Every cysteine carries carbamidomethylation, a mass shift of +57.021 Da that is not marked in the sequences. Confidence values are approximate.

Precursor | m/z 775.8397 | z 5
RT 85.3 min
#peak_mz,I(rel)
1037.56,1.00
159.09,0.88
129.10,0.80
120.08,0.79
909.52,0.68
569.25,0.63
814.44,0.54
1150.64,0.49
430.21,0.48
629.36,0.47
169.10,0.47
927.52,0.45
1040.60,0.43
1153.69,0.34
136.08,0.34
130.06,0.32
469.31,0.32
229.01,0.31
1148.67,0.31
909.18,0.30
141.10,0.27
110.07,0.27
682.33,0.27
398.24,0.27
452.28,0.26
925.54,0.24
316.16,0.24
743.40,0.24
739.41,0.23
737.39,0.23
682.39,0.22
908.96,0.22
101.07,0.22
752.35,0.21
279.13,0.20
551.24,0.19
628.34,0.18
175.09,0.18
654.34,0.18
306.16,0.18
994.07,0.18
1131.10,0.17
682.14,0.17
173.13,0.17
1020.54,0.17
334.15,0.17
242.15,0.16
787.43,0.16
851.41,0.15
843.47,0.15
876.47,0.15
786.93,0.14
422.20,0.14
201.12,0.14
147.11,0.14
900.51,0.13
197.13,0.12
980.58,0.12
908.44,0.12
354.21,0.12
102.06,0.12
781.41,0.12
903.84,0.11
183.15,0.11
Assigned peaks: 101.07 is imm. Q, 102.06 is imm. E, 110.07 is imm. H, 120.08 is imm. F, 129.10 is y1-18, 141.10 is internal PA-28, 147.11 is y1, 169.10 is internal PA, 242.15 is internal LQ, 316.16 is internal PAF, 354.21 is internal PQK, 430.21 is internal PAFN, 452.28 is b4-17, 469.31 is b4, 569.25 is internal PPSGTE, 629.36 is y5, 737.39 is b21^3+, 743.40 is y6, 814.44 is y7, 909.18 is y25^3+, 909.52 is y8-18, 925.54 is y17^2+, 927.52 is y8, 994.07 is y18^2+, 1020.54 is b10-17, 1037.56 is b10, 1040.60 is y9, 1148.67 is y21^2+, 1150.64 is b11, 1153.69 is y10
Candidate: VKLQPPSGTELPAFNPIVHPSAITQVLLLANPQKEK (0.90)
Elemental formula: C178H292N46O50 | Calculated mass: 3874.1720 Da | Mass error: -2.6 ppm | Intensity explained: 62% | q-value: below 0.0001 | Protein: ADP-ribosylation factor-binding protein GGA1 (GGA1, Q9UJY5) | Residues: 570-605 | Species: Homo sapiens | Neutral mass: 3874.162 Da | Order taken from the database: V1-Q4, P5-E10, P12-N15, P16-V18, P20-S21, A22-V26, P32-E35

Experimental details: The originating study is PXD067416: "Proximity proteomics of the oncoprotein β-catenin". The sample material stems from Homo sapiens. Proteolysis was carried out with trypsin. Run on LTQ Orbitrap Velos, fragmented with HCD.